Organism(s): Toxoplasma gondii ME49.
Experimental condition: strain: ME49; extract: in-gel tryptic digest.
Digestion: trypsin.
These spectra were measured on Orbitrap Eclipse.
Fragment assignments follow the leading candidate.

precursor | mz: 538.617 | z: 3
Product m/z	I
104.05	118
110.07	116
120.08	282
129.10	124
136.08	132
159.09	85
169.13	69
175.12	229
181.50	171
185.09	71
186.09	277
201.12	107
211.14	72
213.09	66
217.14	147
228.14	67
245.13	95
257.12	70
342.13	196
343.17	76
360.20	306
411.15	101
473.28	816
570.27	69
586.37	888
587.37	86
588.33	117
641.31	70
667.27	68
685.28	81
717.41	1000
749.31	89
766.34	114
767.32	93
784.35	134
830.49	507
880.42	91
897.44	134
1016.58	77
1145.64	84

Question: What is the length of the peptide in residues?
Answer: 15 residues long.

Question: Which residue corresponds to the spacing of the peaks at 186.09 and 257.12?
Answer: The match is alanine (A): gap 71.03, residue mass 71.04.

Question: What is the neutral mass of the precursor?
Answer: 1612.829 Da, obtained as 3 × (m/z − 1.00728).

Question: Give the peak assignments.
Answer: y1 at 175.12, y3 at 360.20, y4 at 473.28, y5 at 586.37, y6 at 717.41, y7 at 830.49, y9 at 1016.58, y10 at 1145.64, b2 at 186.09, b3 at 257.12, b7 at 685.28, b8 at 784.35, b9 at 897.44, y3-17 at 343.17, b7-18 at 667.27, b8-18 at 766.34, b8-17 at 767.32, b9-17 at 880.42, int PD-28 at 185.09, int PD at 213.09, int LM-28 at 217.14, int LN at 228.14, int LM at 245.13, int PDE at 342.13, int PDESVL at 641.31, immonium M at 104.05

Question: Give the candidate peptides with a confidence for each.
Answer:
* ANAPDESVLMLLNAR - 99%

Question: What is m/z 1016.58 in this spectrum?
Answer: Peak at m/z 1016.58, assigned y9: the last 9 residues (SVLMLLNAR), charge 1+.